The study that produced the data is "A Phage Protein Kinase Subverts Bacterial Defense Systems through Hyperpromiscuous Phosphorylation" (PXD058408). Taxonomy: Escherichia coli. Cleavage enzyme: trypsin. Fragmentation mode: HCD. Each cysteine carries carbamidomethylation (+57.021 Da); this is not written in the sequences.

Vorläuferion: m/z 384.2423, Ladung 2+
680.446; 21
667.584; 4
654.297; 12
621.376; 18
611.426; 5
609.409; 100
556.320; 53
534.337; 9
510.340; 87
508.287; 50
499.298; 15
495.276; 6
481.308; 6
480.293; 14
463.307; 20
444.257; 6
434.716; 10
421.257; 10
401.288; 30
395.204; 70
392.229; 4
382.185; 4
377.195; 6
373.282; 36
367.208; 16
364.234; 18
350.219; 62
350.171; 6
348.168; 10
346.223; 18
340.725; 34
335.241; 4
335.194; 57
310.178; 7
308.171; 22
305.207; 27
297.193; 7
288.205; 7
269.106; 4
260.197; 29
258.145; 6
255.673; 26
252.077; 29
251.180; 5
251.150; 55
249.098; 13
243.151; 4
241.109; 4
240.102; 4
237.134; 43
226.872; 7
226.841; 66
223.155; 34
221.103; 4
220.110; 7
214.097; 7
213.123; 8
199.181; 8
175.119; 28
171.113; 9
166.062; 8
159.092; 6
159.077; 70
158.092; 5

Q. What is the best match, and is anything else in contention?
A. SAVHILK (very high, 99%)

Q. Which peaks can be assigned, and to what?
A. {"159.077": "b2", "171.113": "int AV", "223.155": "int HI-CO", "237.134": "int VH", "251.150": "int HI", "255.673": "y4^2", "258.145": "b3", "260.197": "y2", "305.207": "y5^2", "308.171": "int AVH", "340.725": "y6^2", "350.219": "int VHI", "364.234": "int HIL", "367.208": "a4", "373.282": "y3", "377.195": "b4-H2O", "395.204": "b4", "421.257": "int AVHI", "480.293": "a5", "508.287": "b5", "510.340": "y4", "609.409": "y5", "621.376": "b6", "680.446": "y6"}

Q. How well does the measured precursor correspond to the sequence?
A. Theory gives m/z 384.2423; the error is then -0.1 ppm.

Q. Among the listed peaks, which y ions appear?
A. y2, y3, y4, y5 and y6.

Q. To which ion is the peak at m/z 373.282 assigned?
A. m/z 373.282, ion y3, the last 3 residues (ILK), charge 1+.

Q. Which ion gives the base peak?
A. m/z 609.409: y5, the last 5 residues (VHILK), charge 1+.